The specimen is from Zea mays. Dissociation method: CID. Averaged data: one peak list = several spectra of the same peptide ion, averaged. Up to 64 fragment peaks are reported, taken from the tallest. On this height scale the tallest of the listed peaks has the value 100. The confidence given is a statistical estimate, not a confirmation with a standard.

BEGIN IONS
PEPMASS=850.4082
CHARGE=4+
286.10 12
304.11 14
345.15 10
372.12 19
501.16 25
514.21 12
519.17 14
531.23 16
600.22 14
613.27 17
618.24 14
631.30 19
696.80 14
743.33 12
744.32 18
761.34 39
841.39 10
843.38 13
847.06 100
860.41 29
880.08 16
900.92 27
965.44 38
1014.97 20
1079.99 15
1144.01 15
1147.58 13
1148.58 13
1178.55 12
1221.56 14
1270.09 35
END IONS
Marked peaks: 1147.58 (y9), 1221.56 (y22^2), 1270.09 (y23^2 +P), 847.06 (y23^3), 880.08 (y24^3 +V), 304.11 (b3 +SSE), 531.23 (b5 +IN), 761.34 (b7 +VM), 860.41 (b8 +V), 286.10 (b3-H2O), 514.21 (b5-NH3), 613.27 (b6-NH3), 743.33 (b7-H2O), 744.32 (b7-NH3), 843.38 (b8-NH3), 345.15 (internal NVM), 1148.58 (y9 13C)
Putative peptide: SSEINVMVPSGGADGDWVEHALPQQYIHSFK (prob. 0.60)